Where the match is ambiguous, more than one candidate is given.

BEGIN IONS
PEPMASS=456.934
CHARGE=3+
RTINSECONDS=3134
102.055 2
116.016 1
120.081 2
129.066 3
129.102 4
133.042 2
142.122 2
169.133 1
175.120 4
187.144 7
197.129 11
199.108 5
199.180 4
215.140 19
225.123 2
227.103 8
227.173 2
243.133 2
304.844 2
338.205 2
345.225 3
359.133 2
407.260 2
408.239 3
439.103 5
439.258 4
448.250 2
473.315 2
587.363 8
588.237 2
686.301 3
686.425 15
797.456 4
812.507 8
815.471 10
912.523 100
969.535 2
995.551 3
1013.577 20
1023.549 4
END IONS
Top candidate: EILTPEVNKGLR
Estimated confidence: 99%
PTMs: none | Elemental formula: C60H105N17O19 | Calculated mass: 1367.7773 Da | Intensity explained: 79%
Explained peaks:
mz,ion
912.523,y8
1013.577,y9
215.140,a2
686.425,y6
815.471,y7
587.363,y5
227.103,int(PE)
199.108,int(TP)
175.120,y1
199.180,int(IL-CO)
439.258,b4-H2O
797.456,y7-H2O
345.225,y3
995.551,y9-H2O
408.239,y7(2+)
473.315,y4
102.055,a1
338.205,b3-H2O
227.173,int(IL)
448.250,y8-NH3(2+)
225.123,b2-H2O
243.133,b2

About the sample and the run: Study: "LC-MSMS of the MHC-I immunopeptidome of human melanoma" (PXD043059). Taxonomy: Homo sapiens. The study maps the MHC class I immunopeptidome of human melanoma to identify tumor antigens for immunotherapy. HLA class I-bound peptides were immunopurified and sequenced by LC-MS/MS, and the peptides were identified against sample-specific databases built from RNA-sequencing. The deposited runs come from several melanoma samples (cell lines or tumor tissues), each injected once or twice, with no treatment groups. Experimental condition: extract: MHC class I immunoprecipitated peptides. Protease digestion: not performed. Instrument used: orbitrap.